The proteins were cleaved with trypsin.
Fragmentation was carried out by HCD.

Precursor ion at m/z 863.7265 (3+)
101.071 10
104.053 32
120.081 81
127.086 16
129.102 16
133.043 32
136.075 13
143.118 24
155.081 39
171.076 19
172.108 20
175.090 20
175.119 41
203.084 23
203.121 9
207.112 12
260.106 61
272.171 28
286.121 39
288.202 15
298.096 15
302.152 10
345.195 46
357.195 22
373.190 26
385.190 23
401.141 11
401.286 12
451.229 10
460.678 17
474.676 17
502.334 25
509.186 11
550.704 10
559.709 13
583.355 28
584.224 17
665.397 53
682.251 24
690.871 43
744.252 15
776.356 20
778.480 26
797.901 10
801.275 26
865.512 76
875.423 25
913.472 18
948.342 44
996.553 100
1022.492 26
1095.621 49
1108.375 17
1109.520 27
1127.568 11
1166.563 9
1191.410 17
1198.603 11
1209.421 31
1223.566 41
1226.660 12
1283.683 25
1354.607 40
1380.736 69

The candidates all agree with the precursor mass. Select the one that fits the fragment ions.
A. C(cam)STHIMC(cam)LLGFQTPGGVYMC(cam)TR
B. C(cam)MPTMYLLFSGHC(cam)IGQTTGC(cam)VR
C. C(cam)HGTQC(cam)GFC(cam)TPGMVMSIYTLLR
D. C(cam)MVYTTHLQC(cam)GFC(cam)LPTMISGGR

Answer: C
Matched b and y ion counts: 1 for A, 1 for B, 23 for C and 1 for D.

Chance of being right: 99%
Fragment ions: 101.071 = immonium Q; 104.053 = immonium M; 120.081 = immonium F; 127.086 = PG-CO internal; 133.043 = a1; 136.075 = immonium Y; 155.081 = PG internal; 175.119 = y1; 286.121 = PGM internal; 288.202 = y2; 298.096 = b2; 385.190 = PGMV internal; 401.141 = b7²⁺; 401.286 = y3; 474.676 = b8²⁺; 502.334 = y4; 584.224 = b5; 665.397 = y5; 682.251 = b12²⁺; 690.871 = y12²⁺; 744.252 = b6; 778.480 = y6; 801.275 = b7; 865.512 = y7; 948.342 = b8; 996.553 = y8; 1095.621 = y9; 1108.375 = b9; 1109.520 = y19-NH3²⁺; 1191.410 = b10-H2O; 1209.421 = b10; 1226.660 = y10; 1283.683 = y11; 1380.736 = y12